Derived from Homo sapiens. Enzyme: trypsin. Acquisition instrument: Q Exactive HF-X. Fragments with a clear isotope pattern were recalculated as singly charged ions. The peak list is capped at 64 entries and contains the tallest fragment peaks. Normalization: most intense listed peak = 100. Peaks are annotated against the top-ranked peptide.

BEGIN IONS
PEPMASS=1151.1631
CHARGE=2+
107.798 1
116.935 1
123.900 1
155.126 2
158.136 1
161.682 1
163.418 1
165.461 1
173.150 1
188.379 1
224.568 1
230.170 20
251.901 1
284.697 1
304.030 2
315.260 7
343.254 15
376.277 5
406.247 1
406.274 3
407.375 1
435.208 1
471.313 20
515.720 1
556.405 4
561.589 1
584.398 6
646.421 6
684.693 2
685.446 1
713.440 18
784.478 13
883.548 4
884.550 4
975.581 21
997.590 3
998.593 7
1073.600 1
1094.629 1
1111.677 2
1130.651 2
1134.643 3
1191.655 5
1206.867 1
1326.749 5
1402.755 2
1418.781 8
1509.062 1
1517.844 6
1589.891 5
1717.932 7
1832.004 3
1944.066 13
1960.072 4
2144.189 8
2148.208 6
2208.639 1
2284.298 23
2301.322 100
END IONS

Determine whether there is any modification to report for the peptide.
Yes, specifically a TMT 6/10/11-plex tag on the N-terminus and a TMT 6/10/11-plex tag on K16.

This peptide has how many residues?
Number of residues: 16.

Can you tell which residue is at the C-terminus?
K, that is, lysine.

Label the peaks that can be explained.
y1+ +K[+229.1629]: 376.28
y3+ +NR: 646.42
y6+ +LSE: 975.58
y8+ +TD: 1191.66
y10+ +NI: 1418.78
y11+ +V: 1517.84
y13+ +EA: 1717.93
b1+ +[+229.1629]-L: 343.25
b2+ +Q: 471.31
b3+ +L: 584.40
b4+ +E: 713.44
b5+ +A: 784.48
b6+ +V: 883.55
b7+ +N: 997.59
b10+ +ITD: 1326.75
a1+: 315.26
a3+: 556.41
a4+: 685.45
p+: 2301.32
cleaved tag: 230.17
b6+ M+1: 884.55

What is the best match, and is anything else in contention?
#1 [+229.1629]-LQLEAVNITDLSENRK[+229.1629]	99%

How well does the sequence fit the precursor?
Against the calculated m/z of 1151.1626, the error is +0.5 ppm.

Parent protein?
Interleukin-1 receptor antagonist protein (IL1RN, P18510), residues 103 to 118.

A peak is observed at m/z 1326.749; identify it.
That peak, m/z 1326.749, is b10+: the first 10 residues (LQLEAVNITD), charge 1+.

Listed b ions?
b1, b2, b3, b4, b5, b6, b7 and b10.